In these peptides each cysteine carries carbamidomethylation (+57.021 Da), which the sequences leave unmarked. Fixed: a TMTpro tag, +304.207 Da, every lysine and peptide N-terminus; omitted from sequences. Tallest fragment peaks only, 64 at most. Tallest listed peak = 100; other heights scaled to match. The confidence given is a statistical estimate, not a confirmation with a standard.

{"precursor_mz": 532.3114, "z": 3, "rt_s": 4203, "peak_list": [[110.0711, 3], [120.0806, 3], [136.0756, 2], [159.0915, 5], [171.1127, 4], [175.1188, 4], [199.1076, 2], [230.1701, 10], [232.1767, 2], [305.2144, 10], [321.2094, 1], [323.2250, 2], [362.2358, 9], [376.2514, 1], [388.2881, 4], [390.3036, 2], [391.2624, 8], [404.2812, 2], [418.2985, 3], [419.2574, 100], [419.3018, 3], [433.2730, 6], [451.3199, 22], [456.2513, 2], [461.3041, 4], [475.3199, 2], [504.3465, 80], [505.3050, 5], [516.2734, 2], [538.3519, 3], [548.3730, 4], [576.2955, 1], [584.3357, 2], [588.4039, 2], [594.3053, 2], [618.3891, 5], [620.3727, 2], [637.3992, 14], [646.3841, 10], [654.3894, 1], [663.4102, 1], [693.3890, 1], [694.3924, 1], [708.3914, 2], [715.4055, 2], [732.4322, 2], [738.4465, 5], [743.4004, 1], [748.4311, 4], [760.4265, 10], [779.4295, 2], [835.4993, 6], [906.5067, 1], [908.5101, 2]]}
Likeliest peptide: NNLNPTWK (confidence 99%)
Chemical formula: C60[13C]14H117N15[15N]4O19; Share of listed intensity explained: 55%; Backbone bonds with an ion: 6 of 7; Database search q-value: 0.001; Protein match: Copine-1 (Cpne1, Q8C166); Protein positions: 182-189; Observed mass: 1593.912 Da; Order taken from the database: N2-L3
Labelled peaks: y1 451.3199, y2 637.3992, y3 738.4465, y4 835.4993, b1 419.2574, b3 646.3841, b4 760.4265, y2-17 620.3727, b2-17 516.2734, b4-17 743.4004, a1 391.2624, a2 505.3050, a3 618.3891, a4 732.4322, internal-PT-28 171.1127, internal-PT 199.1076, Imm-W 159.0915, intact tag 305.2144

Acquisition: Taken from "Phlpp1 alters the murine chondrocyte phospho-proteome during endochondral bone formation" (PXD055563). Sample species: Mus musculus. Sample details: material: chondrocytes; extract: total protein (unenriched); fraction: 01. Proteins were digested with trypsin. Acquisition instrument: Orbitrap Fusion Lumos.